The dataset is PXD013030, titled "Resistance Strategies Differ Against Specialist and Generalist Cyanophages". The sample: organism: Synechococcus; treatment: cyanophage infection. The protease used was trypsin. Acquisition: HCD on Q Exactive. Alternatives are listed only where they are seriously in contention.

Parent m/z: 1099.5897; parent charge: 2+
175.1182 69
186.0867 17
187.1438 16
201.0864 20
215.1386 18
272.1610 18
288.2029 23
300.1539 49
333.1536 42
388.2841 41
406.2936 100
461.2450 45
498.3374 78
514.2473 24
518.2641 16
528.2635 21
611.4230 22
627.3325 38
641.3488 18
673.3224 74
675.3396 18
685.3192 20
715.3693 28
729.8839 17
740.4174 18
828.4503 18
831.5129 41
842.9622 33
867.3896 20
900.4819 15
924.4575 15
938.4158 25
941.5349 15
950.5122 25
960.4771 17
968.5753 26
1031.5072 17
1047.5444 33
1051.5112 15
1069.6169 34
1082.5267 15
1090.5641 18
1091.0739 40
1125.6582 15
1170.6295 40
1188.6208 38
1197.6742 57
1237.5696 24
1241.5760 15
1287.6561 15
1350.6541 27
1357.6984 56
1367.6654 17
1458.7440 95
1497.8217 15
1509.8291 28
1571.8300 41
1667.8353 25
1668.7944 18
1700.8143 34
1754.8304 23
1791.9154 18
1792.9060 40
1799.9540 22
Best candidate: AEVVDLLTC(+57.02)GATHGYLPLLR [0.90]
Chemical formula: C98H160N26O29S; Calculated mass: 2197.1565 Da; Precursor error: +3.8 ppm; Intensity explained: 49%; Bond coverage: 15 of 19; Neutral mass: 2197.165 Da; Order not fixed by the main ion series: A1-E2, G10-A11, G14-Y15, P17-L18
Assignments: 175.1182 y(1)+ | 288.2029 y(2)+ | 498.3374 y(4)+ | 611.4230 y(5)+ | 831.5129 y(7)+ | 968.5753 y(8)+ | 1069.6169 y(9)+ | 1197.6742 y(11)+ | 1357.6984 y(12)+ | 1458.7440 y(13)+ | 729.8839 y(13)++ | 1571.8300 y(14)+ | 842.9622 y(15)++ | 1799.9540 y(16)+ | 900.4819 y(16)++ | 201.0864 b(2)+ | 300.1539 b(3)+ | 514.2473 b(5)+ | 627.3325 b(6)+ | 740.4174 b(7)+ | 1367.6654 b(13)+ | 1700.8143 b(16)+ | 675.3396 b(13)-H2O++ | 272.1610 a(3)+ | 1090.5641 parent-H2O++ | 1091.0739 parent-NH3++ | 187.1438 internal-LT-CO | 215.1386 internal-LT